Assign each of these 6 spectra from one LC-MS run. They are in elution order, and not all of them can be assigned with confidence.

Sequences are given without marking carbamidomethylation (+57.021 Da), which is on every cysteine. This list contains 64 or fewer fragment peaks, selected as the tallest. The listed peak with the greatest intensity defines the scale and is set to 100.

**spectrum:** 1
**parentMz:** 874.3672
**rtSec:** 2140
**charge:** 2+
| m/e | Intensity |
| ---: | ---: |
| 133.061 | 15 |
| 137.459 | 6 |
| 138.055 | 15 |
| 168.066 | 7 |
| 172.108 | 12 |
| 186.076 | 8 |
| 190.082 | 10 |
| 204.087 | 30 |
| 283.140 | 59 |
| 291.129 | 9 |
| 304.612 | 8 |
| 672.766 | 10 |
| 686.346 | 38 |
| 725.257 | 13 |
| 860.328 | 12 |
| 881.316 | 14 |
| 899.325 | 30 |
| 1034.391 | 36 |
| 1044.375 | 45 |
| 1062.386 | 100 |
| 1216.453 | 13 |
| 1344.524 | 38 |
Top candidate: no peptide assigned

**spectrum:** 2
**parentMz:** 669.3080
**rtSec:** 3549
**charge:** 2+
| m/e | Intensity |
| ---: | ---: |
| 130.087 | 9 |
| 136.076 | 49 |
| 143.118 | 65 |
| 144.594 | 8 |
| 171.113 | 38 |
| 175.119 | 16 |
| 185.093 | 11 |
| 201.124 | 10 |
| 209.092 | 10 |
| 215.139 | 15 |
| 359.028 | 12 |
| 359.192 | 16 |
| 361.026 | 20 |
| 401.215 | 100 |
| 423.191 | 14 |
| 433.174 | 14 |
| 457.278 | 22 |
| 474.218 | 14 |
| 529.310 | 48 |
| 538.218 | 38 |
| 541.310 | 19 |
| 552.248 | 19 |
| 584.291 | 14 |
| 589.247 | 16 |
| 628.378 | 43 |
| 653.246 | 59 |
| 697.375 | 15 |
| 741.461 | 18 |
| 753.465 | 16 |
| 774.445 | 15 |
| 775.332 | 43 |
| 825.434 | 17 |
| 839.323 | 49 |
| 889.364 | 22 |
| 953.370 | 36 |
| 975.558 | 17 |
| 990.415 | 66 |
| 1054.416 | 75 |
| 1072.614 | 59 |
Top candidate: unknown

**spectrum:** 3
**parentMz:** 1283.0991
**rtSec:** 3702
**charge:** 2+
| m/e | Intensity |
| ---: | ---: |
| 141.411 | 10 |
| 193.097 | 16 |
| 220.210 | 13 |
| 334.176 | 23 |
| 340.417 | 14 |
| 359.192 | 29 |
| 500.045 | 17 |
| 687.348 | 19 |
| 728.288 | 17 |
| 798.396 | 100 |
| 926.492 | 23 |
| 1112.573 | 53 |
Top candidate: GYIVEMQEEGTTDWKPVNEPDK (confidence 0.60); else another sequence or form (confidence 0.40)
Assigned peaks: 359.19 is y3, 798.40 is y7, 926.49 is y8, 1112.57 is y9, 334.18 is b3, 193.10 is a2

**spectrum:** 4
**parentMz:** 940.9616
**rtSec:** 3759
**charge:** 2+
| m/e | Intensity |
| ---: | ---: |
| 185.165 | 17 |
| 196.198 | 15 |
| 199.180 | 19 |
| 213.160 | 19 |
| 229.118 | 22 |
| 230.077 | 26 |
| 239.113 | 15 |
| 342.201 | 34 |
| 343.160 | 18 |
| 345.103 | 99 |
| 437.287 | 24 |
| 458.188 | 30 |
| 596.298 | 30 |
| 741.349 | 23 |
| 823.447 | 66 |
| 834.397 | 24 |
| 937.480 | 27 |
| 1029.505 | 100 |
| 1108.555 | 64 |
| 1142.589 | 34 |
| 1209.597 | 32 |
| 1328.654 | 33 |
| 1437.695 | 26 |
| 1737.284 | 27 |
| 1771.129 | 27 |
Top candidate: unassigned

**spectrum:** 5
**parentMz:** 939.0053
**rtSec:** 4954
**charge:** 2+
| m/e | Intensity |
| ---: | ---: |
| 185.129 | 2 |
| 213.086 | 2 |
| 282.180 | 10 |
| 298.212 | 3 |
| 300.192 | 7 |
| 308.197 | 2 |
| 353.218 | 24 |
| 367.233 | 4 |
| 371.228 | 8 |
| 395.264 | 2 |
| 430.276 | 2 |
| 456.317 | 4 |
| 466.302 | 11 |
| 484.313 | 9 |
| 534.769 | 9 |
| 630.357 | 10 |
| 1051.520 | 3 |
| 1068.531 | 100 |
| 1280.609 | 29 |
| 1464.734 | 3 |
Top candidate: LSVLALPDPPEDAEVVGR (confidence 0.90)
Assigned peaks: 430.28 is y4, 630.36 is y6, 1068.53 is y10, 534.77 is y10 2+, 1280.61 is y12, 1464.73 is y14, 300.19 is b3, 484.31 is b5, 282.18 is b3-H2O, 395.26 is b4-H2O, 466.30 is b5-H2O, 456.32 is a5, 185.13 is internal LA, 213.09 is internal PD, 298.21 is internal LAL, 371.23 is internal SVLA

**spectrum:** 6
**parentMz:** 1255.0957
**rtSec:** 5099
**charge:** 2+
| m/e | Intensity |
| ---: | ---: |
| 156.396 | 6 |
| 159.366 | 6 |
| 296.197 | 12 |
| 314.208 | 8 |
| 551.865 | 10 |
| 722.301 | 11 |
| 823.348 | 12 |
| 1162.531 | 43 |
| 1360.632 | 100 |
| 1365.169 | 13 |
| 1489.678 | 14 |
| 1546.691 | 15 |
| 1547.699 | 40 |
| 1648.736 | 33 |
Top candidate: VLTVACAFTGEPTPEITWSCGGR (confidence 0.90)
Assigned peaks: 722.30 is y6, 823.35 is y7, 1162.53 is y10, 1360.63 is y12, 1489.68 is y13, 1546.69 is y14, 314.21 is b3, 296.20 is b3-H2O

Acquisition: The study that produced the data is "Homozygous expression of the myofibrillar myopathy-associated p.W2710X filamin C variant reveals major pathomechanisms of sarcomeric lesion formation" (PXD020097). Material from Mus musculus was analysed. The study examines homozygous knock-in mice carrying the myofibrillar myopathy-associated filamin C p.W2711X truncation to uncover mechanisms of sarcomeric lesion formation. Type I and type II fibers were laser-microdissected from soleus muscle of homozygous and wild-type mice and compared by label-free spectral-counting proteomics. Experimental condition: material: soleus muscle fiber sarcoplasm, laser-microdissected; extract: tryptic digest. Protein cleavage by trypsin. Spectra were acquired on Q Exactive.